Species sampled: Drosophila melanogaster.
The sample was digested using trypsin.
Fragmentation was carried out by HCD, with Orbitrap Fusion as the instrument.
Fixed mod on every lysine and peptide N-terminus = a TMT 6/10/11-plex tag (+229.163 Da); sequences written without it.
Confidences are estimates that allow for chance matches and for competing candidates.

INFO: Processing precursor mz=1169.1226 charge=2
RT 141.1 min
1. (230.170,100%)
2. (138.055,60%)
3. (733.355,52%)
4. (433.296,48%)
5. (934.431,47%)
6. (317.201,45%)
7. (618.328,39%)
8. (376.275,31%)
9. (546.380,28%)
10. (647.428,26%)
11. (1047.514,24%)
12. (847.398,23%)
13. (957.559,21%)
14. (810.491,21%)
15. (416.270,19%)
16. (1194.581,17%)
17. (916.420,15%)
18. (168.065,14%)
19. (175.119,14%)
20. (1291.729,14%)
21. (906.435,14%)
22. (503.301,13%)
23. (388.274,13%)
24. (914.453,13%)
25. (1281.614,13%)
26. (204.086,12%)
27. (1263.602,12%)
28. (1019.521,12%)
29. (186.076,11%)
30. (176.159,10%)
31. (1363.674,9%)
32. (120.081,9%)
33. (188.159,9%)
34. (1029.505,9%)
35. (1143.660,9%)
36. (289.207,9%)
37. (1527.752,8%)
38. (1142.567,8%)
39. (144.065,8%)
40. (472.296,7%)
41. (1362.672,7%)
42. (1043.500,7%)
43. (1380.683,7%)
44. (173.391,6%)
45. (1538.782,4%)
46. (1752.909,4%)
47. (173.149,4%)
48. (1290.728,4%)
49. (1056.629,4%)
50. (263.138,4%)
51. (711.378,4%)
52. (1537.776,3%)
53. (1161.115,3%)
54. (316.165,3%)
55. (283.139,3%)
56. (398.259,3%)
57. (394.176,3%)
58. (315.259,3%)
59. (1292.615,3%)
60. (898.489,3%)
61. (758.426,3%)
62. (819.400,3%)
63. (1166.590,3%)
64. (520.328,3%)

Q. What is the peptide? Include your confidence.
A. SVSDDNSIFSVFYTLGK
Confidence: secure, 99%
Not ruled out: none

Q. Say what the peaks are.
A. 120.081 is immonium F, 230.170 is intact tag, 289.207 is a1, 317.201 is b1, 376.275 is y1, 388.274 is a2, 398.259 is b2-H2O, 416.270 is b2, 433.296 is y2, 503.301 is b3, 546.380 is y3, 618.328 is b4, 647.428 is y4, 733.355 is b5, 810.491 is y5, 819.400 is a6, 847.398 is b6, 906.435 is a7, 916.420 is b7-H2O, 934.431 is b7, 957.559 is y6, 1019.521 is a8, 1029.505 is b8-H2O, 1047.514 is b8, 1056.629 is y7, 1143.660 is y8, 1166.590 is a9, 1194.581 is b9, 1263.602 is b10-H2O, 1281.614 is b10, 1290.728 is y9, 1362.672 is b11-H2O, 1363.674 is b11-H2O M+1, 1380.683 is b11, 1527.752 is b12